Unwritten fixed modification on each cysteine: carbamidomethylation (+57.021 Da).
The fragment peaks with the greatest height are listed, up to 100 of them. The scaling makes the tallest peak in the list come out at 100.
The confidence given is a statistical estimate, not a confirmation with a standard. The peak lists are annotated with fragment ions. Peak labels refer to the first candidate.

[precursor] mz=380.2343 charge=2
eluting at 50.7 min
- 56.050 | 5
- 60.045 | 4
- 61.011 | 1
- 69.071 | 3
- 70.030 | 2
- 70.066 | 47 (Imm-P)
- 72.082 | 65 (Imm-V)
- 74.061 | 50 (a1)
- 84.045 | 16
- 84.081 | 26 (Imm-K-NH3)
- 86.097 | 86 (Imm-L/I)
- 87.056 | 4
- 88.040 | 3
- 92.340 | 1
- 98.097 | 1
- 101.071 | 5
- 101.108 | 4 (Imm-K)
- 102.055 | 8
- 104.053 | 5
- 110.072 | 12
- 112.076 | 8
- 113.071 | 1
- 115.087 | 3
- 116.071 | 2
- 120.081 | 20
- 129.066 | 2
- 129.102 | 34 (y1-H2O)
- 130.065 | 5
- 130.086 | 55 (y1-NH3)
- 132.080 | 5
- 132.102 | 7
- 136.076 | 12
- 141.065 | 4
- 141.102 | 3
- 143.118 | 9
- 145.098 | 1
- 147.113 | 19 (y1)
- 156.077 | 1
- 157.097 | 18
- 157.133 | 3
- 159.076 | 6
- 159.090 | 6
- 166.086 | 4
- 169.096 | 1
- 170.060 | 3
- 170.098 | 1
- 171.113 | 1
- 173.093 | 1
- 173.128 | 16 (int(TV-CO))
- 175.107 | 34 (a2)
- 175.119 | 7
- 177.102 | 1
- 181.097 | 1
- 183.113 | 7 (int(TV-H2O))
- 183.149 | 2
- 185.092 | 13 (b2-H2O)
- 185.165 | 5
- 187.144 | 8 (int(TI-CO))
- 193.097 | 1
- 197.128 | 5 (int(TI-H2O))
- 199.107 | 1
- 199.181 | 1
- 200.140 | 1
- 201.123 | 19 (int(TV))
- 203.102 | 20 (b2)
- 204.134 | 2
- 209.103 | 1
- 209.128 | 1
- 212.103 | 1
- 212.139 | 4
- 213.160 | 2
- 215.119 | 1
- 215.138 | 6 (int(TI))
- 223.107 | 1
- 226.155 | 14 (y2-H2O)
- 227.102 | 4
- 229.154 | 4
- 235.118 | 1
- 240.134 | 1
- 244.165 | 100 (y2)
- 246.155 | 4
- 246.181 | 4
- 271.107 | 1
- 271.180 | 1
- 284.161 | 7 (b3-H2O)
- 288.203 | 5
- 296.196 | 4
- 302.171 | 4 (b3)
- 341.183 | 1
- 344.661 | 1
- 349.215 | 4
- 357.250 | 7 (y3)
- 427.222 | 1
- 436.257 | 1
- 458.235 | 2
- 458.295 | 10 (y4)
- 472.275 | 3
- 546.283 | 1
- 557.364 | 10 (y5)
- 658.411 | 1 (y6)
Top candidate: TTVTIPK
Est. probability: 99%
Molecular formula: C34H62N8O11 | Explained intensity: 71% | Taxon: Danio rerio

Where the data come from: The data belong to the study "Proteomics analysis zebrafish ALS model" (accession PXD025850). The material is from Danio rerio. Proteomics of 6 day old zebrafish larvae comparing a stable C9orf72 knockdown line (C9-miR, synthetic miRNA) with wild-type siblings. The study asks how reduced C9orf72 function alters the larval proteome in an ALS/FTD model. For digestion, trypsin was used. Instrument: Q Exactive.